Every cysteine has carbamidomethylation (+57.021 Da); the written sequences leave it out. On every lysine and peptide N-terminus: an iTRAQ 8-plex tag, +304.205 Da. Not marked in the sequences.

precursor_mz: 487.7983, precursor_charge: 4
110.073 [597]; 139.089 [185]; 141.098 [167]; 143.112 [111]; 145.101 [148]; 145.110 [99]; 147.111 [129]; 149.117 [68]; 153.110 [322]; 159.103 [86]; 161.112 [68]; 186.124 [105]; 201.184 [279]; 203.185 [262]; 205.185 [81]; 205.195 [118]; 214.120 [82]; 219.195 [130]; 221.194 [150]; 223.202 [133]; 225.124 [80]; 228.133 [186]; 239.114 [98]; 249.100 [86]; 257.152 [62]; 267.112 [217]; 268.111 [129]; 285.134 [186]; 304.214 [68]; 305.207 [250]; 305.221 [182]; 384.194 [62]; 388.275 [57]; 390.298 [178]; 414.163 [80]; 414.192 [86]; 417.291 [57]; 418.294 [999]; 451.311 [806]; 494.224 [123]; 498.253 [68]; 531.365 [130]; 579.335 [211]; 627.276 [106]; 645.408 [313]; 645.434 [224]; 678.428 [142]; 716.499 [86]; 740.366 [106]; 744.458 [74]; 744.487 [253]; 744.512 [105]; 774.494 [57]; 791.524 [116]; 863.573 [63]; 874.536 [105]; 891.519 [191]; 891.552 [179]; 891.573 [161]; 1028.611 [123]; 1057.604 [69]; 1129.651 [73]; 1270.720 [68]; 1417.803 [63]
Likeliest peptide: ILNVFHELNLK
Est. probability: 0.99
Formula: C77[13C]14H150N22[15N]2O22
Calculated monoisotopic mass: 1947.1767 Da
Error: -6.5 ppm
Share of listed intensity explained: 36%
Bonds covered: 8 of 10
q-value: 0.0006
Organism: Felis catus
Measured neutral mass: 1947.164 Da
Residues the ladder does not order: N3-V4, N9-L10
Fragment annotation: 110.073 (immonium H), 390.298 (a1), 418.294 (b1), 451.311 (y1), 579.335 (b7²⁺), 744.487 (b4), 774.494 (y4-NH3), 791.524 (y4), 874.536 (b5-NH3), 891.552 (b5), 1028.611 (b6), 1270.720 (b8), 1417.803 (y9)

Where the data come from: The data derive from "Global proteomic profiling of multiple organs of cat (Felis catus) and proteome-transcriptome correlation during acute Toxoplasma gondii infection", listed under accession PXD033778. Sample origin: Felis catus. Conditions of this sample: time: 7 days post-infection. Digestion of the proteins employed trypsin. Spectra from TripleTOF 5600.